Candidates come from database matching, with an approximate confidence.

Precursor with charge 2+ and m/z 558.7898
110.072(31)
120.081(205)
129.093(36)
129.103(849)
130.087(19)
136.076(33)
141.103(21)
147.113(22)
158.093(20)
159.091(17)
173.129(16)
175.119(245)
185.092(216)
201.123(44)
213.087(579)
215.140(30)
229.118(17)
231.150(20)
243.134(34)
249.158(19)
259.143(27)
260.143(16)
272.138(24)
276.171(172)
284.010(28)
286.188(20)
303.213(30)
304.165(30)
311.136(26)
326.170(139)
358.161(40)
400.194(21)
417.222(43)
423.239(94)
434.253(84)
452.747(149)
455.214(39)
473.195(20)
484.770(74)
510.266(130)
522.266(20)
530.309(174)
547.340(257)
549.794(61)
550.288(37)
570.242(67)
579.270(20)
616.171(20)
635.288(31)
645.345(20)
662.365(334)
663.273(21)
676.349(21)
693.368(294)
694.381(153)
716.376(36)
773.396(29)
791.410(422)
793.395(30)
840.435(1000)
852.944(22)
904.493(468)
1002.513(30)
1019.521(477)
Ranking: {"PDLEDLMKR": "99%"}
Modified residues: none | Monoisotopic mass: 1115.5645 Da | Matched intensity: 53% | Cleavages seen: 8 of 8 | Protein's organism: Homo sapiens | Neutral mass: 1115.565 Da | Order taken from the database: none
Explained peaks: y1-17 = 158.093; y1 = 175.119; a2 = 185.092; internal-DL-28 = 201.123; b2 = 213.087; internal-LE-28 = 215.140; internal-DL = 229.118; internal-LE = 243.134; internal-MK = 260.143; y2-17 = 286.188; y2 = 303.213; b3 = 326.170; internal-DLE = 358.161; y3 = 434.253; y7(2+) = 452.747; b4 = 455.214; y8(2+) = 510.266; y4-17 = 530.309; y4 = 547.340; b5 = 570.242; y5-17 = 645.345; y5 = 662.365; y6-18 = 773.396; y6 = 791.410; y7 = 904.493; y8 = 1019.521

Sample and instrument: The sample under study is from Homo sapiens. Dissociation method: HCD.